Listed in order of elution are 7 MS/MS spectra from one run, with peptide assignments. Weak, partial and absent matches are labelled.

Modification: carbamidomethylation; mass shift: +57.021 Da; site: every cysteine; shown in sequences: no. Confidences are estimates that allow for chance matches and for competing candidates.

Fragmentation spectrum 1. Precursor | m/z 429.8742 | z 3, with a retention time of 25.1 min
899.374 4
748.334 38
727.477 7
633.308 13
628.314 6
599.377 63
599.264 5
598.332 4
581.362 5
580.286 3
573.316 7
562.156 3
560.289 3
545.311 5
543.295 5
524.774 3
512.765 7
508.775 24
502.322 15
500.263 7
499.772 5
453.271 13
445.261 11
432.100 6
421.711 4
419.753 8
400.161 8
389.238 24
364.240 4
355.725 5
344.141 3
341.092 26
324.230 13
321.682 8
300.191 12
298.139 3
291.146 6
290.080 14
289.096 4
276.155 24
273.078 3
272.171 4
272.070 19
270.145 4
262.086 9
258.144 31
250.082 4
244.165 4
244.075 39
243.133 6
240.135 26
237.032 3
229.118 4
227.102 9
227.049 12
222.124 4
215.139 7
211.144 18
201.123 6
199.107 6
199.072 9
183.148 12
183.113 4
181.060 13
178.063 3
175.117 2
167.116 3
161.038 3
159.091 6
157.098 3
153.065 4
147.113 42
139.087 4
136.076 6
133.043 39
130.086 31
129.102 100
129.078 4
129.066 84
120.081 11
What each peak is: 147.11: y1 +K, 276.16: y2 +E, 389.24: y3 +L, 502.32: y4 +L, 599.38: y5 +P, 300.19: y5^2+, 727.48: y6 +K, 364.24: y6^2+, 419.75: y7^2+ +E[-18.0106], 499.77: y8^2+ +C, 290.08: b2 +EC, 899.37: b7, 129.10: y1-H2O, 130.09: y1-NH3, 258.14: y2-H2O, 581.36: y5-H2O, 355.73: y6-NH3^2+, 272.07: b2-H2O, 432.10: b3-H2O, 262.09: a2, 324.23: int(PLL), 400.16: int(CE[-18.0106]K), 453.27: int(PLLE), 133.04: immonium C(cam)
Ranking:
- ECCE[-18.0106]KPLLEK, 90%

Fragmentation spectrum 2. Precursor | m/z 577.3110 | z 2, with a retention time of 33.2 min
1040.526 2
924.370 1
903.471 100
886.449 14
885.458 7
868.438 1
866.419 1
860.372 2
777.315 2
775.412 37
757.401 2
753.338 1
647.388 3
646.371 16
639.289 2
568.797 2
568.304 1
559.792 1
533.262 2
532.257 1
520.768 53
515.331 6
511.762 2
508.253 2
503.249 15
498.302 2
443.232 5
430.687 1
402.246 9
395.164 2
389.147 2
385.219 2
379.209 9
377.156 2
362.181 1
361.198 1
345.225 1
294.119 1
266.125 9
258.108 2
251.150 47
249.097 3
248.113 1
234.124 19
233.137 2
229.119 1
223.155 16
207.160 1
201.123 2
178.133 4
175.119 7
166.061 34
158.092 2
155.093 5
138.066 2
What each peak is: 175.12: y1 +R, 345.23: y3 +GL, 402.25: y4 +G, 515.33: y5 +I, 646.37: y6 +M, 775.41: y7 +E, 903.47: y8 +Q, 1040.53: y9 +H, 520.77: y9^2+, 251.15: b2 +IH, 379.21: b3 +Q, 508.25: b4 +E, 639.29: b5 +M, 866.42: b8 +IGG, 158.09: y1-NH3, 385.22: y4-NH3, 498.30: y5-NH3, 757.40: y7-H2O, 885.46: y8-H2O, 886.45: y8-NH3, 443.23: y8-H2O^2+, 511.76: y9-H2O^2+, 233.14: b2-H2O, 361.20: b3-H2O, 362.18: b3-NH3, 223.16: a2, 568.30: precursor-H2O^2+, 568.80: precursor-NH3^2+, 258.11: int(QE), 266.13: int(HQ), 377.16: int(HQE-H2O), 389.15: int(QEM), 395.16: int(HQE)
Ranking:
- IHQEMIGGLR, 99%

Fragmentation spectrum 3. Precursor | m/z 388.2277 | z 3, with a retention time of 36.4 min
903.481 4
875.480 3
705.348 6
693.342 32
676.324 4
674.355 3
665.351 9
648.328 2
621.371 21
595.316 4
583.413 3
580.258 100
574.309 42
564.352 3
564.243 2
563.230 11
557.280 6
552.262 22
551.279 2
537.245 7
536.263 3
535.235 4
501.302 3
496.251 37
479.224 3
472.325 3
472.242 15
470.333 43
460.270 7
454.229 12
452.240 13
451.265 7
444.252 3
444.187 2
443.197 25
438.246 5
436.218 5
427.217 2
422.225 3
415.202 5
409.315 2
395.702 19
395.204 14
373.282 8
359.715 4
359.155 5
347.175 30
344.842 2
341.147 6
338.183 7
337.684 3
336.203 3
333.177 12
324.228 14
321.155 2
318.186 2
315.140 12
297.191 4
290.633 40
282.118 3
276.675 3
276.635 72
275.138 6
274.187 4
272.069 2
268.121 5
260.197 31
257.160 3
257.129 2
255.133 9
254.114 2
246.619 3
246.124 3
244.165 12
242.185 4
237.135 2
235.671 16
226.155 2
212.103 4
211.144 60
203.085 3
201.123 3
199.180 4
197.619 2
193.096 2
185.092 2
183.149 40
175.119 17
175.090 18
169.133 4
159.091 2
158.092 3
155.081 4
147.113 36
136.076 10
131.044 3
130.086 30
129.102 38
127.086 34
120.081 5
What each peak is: 147.11: y1 +K, 260.20: y2 +I, 373.28: y3 +L, 470.33: y4 +P, 235.67: y4^2+, 583.41: y5 +L, 315.14: b2 +[+43.0058]-DR, 443.20: b3 +Q, 580.26: b4 +H, 290.63: b4^2+, 693.34: b5 +L, 347.18: b5^2+, 395.70: b6^2+ +P, 903.48: b7 +L, 452.24: b7^2+, 129.10: y1-H2O, 130.09: y1-NH3, 242.19: y2-H2O, 563.23: b4-NH3, 282.12: b4-NH3^2+, 676.32: b5-NH3, 131.04: a1, 415.20: a3, 552.26: a4, 665.35: a5, 875.48: a7, 324.23: int(LPL), 422.23: int(RQH)
Ranking:
- [+43.0058]-DRQHLPLIK, 65%

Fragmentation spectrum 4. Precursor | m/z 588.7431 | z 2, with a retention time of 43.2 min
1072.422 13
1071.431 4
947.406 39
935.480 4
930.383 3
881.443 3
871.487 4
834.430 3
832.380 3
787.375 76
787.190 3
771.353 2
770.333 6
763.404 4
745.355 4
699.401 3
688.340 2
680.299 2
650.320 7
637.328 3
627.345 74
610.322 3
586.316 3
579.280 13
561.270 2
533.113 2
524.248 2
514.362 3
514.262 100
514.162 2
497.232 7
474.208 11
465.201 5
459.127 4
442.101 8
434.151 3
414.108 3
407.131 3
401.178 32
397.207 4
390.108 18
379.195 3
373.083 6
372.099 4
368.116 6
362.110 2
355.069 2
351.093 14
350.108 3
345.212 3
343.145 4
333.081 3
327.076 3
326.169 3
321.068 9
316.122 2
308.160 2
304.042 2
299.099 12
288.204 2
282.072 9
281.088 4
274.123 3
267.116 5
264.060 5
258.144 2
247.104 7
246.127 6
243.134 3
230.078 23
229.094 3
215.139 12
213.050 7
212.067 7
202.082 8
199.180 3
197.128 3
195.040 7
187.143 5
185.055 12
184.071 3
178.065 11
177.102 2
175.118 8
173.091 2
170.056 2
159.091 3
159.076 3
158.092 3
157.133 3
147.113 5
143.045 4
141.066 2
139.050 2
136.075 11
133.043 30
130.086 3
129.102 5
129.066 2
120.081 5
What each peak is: 175.12: y1 +R, 401.18: y3 +D[-18.0106]E, 514.26: y4 +L, 627.35: y5 +I, 787.38: y6 +C, 947.41: y7 +C, 474.21: y7^2+, 230.08: b2 +DN, 390.11: b3 +C, 158.09: y1-NH3, 497.23: y4-NH3, 610.32: y5-NH3, 930.38: y7-NH3, 465.20: y7-H2O^2+, 212.07: b2-H2O, 213.05: b2-NH3, 372.10: b3-H2O, 373.08: b3-NH3, 533.11: b4-NH3, 202.08: a2, 362.11: a3, 246.13: int(CI-CO), 274.12: int(CI), 321.07: int(CC), 434.15: int(CCI), 133.04: immonium C(cam)
Ranking:
- DNCCILD[-18.0106]ER, 55%
- DNCCILDE[-18.0106]R, 30%
The peaks do not settle the modification site.

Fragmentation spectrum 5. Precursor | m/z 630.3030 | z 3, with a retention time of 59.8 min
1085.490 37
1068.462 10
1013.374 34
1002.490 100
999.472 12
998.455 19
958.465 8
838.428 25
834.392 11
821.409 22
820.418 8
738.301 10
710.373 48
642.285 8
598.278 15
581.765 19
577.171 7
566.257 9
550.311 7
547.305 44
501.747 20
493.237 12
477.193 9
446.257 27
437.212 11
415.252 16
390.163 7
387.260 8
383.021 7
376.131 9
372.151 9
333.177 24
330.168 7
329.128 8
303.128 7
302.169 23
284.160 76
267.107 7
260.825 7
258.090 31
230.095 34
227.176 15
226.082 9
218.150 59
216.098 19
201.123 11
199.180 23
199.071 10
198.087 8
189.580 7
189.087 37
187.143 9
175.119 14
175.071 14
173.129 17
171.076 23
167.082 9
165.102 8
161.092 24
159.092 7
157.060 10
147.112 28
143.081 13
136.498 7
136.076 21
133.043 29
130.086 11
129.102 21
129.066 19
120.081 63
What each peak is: 147.11: y1 +K, 218.15: y2 +A, 333.18: y3 +D, 446.26: y4 +L, 547.31: y5 +T, 710.37: y6 +Y, 838.43: y7 +Q, 998.46: y8 +C, 1085.49: y9 +S, 189.09: b2 +ST, 302.17: b3 +L, 415.25: b4 +I, 129.10: y1-H2O, 130.09: y1-NH3, 201.12: y2-NH3, 820.42: y7-H2O, 821.41: y7-NH3, 1068.46: y9-NH3, 598.28: y10-H2O^2+, 642.29: y11-NH3^2+, 171.08: b2-H2O, 284.16: b3-H2O, 161.09: a2, 387.26: a4, 157.06: int(SS-H2O), 175.07: int(SS), 198.09: int(SQ-H2O), 199.18: int(LI-CO), 216.10: int(SQ), 227.18: int(LI), 303.13: int(SSQ), 330.17: int(TLD), 390.16: int(SSSQ), 133.04: immonium C(cam), 136.08: immonium Y
Ranking:
- STLISSSQSCQYTLDAK, 99%

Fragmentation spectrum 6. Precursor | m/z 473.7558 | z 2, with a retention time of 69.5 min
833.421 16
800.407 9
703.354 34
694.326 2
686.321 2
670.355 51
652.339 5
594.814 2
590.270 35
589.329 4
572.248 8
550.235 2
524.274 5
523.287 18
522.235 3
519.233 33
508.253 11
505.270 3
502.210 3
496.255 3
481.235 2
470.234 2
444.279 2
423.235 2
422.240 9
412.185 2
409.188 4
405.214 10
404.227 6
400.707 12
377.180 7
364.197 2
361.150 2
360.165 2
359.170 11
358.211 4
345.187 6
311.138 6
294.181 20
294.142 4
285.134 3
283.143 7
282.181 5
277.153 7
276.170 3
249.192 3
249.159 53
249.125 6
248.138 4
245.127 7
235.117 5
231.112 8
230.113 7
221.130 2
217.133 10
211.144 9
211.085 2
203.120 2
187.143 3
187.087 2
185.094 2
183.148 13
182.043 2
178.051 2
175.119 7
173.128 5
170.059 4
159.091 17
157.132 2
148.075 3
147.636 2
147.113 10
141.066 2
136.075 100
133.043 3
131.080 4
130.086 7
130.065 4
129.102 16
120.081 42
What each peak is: 147.11: y1 +K, 294.18: y2 +F, 422.24: y3 +Q, 523.29: y4 +T, 670.36: y5 +F, 833.42: y6 +Y, 277.15: b2 +LY, 129.10: y1-H2O, 130.09: y1-NH3, 276.17: y2-H2O, 404.23: y3-H2O, 405.21: y3-NH3, 652.34: y5-H2O, 249.16: a2, 221.13: int(FT-CO), 230.11: int(TQ), 231.11: int(FT-H2O), 249.13: int(FT), 283.14: int(YF-CO), 311.14: int(YF), 359.17: int(FTQ-H2O), 377.18: int(FTQ), 412.19: int(YFT), 120.08: immonium F, 136.08: immonium Y
Ranking:
- LYFTQFK, 99%

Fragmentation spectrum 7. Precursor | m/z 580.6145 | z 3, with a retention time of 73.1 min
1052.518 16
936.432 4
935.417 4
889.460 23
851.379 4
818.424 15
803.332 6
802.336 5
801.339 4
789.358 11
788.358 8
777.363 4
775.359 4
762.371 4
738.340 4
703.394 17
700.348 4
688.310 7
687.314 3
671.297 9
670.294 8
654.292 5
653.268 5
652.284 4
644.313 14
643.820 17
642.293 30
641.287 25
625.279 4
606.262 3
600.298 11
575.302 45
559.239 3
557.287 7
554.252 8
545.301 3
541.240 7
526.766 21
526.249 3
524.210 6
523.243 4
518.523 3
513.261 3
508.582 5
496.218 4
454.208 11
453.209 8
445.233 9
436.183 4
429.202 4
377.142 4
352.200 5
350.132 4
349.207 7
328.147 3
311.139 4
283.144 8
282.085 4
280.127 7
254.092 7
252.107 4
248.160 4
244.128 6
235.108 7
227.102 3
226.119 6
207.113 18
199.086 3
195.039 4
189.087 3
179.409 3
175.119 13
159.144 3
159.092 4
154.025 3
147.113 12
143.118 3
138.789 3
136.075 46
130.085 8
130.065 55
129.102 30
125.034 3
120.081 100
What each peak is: 147.11: y1 +K, 248.16: y2 +T, 349.21: y3 +T, 575.30: y5 +PE, 703.39: y6 +K, 352.20: y6^2+, 818.42: y7 +D, 889.46: y8 +A, 445.23: y8^2+, 1052.52: y9 +Y, 526.77: y9^2+, 600.30: y10^2+ +F, 643.82: y11^2+ +S, 700.35: y12^2+ +L, 454.21: b4, 541.24: b5 +S, 688.31: b6 +F, 851.38: b7 +Y, 129.10: y1-H2O, 130.09: y1-NH3, 557.29: y5-H2O, 524.21: b5-NH3, 670.29: b6-H2O, 687.31: b12-H2O^2+, 788.36: b14-H2O^2+, 207.11: int(SF-CO), 227.10: int(PE), 235.11: int(SF), 244.13: int(DK), 283.14: int(FY-CO), 311.14: int(FY), 328.15: int(PET), 350.13: int(YAD), 120.08: immonium F, 136.08: immonium Y, 159.09: immonium W
Ranking:
- N[-17.0265]WGLSFYADKPETTK, 70%

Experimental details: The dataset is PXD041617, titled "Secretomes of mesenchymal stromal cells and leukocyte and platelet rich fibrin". The origin of the sample is Homo sapiens. Experimental condition: material: L-PRF conditioned medium; extract: conditioned medium, 3 kDa ultrafiltration. Proteolytic enzyme: trypsin. MS2 spectra: HCD, acquired on LTQ Orbitrap Elite.